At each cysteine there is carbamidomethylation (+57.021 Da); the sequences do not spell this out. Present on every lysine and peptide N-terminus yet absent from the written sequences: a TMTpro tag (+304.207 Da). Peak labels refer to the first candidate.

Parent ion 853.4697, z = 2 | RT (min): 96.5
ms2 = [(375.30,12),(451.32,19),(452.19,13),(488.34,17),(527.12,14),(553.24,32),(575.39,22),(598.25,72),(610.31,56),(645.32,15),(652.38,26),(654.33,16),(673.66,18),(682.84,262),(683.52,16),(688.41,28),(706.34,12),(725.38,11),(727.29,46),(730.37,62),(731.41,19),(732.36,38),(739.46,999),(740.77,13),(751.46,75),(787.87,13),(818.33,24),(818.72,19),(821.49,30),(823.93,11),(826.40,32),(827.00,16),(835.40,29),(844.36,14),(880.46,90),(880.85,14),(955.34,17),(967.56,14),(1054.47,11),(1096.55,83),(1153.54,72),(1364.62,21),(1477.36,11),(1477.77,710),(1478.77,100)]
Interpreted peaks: 610.31 y7, 739.46 y8 +E, 826.40 y9 +S, 652.38 b3 +FTV, 751.46 b4 +V, 880.46 b5 +E, 1096.55 b7 +SE, 1364.62 b11, 1477.77 b12 +L, 1478.77 b12 isotope
Ranked matches:
- FTVVESEGPGGLPL 99%
Molecular formula: C72[13C]7H125N15[15N]2O24 | Calculated mass: 1704.9259 Da | Error: -0.6 ppm | Intensity explained: 68% | Bond coverage: 7 of 13 | Protein match: Aminopeptidase N (KY5_1178, A0A291Q3X4) | Residues: 245-258 | Protein's organism: Streptomyces formicae | Observed mass: 1704.925 Da | Order not fixed by the main ion series: F1-V3, G8-G11, P13-L14

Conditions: Biological source: Streptomyces formicae. Proteolysis was carried out with trypsin. Acquisition: CID on Orbitrap Eclipse. Fragment m/z values are accurate only to about 0.5.